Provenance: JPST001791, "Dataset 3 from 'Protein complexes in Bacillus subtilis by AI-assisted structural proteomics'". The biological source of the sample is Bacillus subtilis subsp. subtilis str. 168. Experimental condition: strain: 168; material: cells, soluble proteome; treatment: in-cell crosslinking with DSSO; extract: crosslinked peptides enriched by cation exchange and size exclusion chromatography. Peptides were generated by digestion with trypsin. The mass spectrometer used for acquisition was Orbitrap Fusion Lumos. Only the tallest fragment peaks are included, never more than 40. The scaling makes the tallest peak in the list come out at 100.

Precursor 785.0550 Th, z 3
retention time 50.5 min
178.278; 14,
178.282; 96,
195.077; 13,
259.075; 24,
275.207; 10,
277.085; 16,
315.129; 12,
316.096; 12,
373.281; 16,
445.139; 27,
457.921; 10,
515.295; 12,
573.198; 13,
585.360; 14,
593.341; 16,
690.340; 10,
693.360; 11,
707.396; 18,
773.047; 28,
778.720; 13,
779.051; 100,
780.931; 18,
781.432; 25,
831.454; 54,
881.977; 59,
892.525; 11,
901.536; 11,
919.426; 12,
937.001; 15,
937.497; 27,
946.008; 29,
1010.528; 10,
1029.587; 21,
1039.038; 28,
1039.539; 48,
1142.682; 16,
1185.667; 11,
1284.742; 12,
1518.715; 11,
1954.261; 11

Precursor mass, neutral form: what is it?
Neutral mass = 3 × (m/z − 1.00728) = 2352.143 Da.

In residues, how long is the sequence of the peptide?
The peptide is 21 residues long.

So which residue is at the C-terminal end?
Lysine (K)

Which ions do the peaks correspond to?
- y3+ +LIK, 373.281
- y5+ +PD, 585.360
- y8+ +GLH, 892.525
- y9+ +H, 1029.587
- y9++, 515.295
- y11+ +GV, 1185.667
- y11++, 593.341
- y12+ +V, 1284.742
- y13++ +E, 707.396
- y14++ +F, 780.931
- y15++ +T, 831.454
- y16++ +T, 881.977
- y17++ +Q, 946.008
- y18++ +E, 1010.528
- y19++ +G, 1039.038
- b2+ +EM[Oxidation], 277.085
- y17-H2O++, 937.001
- y17-NH3++, 937.497
- b2-H2O+, 259.075
- b3-H2O+, 316.096
- b4-H2O+, 445.139
- b5-H2O+, 573.198
- precursor-H2O+++, 779.051
- int GEQ, 315.129
- y14++ M+1, 781.432
- y19++ M+1, 1039.539

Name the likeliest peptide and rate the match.
EM[Oxidation]GEQTTFEVGVHGLHPDLIK (prob. 0.99)